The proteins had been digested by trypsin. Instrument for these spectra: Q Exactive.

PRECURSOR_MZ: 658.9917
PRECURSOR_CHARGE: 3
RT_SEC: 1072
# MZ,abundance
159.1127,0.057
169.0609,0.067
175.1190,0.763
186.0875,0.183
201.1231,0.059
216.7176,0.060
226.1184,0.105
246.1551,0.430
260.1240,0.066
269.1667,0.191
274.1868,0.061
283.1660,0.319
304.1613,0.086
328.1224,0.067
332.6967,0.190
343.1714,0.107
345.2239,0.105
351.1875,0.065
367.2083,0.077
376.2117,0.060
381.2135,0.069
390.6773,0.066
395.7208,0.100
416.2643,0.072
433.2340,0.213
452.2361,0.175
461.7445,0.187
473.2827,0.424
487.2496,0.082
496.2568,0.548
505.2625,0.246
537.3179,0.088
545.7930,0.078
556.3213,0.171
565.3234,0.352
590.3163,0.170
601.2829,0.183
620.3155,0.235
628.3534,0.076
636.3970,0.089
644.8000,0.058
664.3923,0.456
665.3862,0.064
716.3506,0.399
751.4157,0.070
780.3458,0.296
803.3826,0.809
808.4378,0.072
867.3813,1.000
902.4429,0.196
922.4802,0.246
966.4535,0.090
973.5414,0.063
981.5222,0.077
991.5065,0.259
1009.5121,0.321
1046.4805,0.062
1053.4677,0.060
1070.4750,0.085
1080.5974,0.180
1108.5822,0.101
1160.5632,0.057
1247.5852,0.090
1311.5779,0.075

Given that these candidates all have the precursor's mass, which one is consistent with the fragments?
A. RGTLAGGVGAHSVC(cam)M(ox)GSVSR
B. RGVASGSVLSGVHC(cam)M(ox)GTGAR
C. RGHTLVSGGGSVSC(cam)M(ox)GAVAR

RGHTLVSGGGSVSC(cam)M(ox)GAVAR, choice C. Matched b and y ions per candidate: 2 for A, 2 for B and 27 for C.

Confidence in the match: 0.99
Identified fragments: y1 = 175.1190, y2 = 246.1551, y3 = 345.2239, y4 = 416.2643, y5 = 473.2827, y6 = 620.3155, y7 = 780.3458, y7^2 = 390.6773, y8 = 867.3813, y9 = 966.4535, y10 = 1053.4677, y14 = 1311.5779, b3 = 351.1875, b4 = 452.2361, b5 = 565.3234, b5^2 = 283.1660, b6 = 664.3923, b6^2 = 332.6967, b7 = 751.4157, b7^2 = 376.2117, b8 = 808.4378, b9^2 = 433.2340, b10 = 922.4802, b10^2 = 461.7445, b11 = 1009.5121, b11^2 = 505.2625, b12 = 1108.5822, y6-CH4SO = 556.3213, y7-CH4SO = 716.3506, y8-CH4SO = 803.3826, y9-CH4SO = 902.4429, b7-H2O^2 = 367.2083, b8-H2O^2 = 395.7208, b11-H2O = 991.5065, b11-H2O^2 = 496.2568, b12-H2O^2 = 545.7930, a11 = 981.5222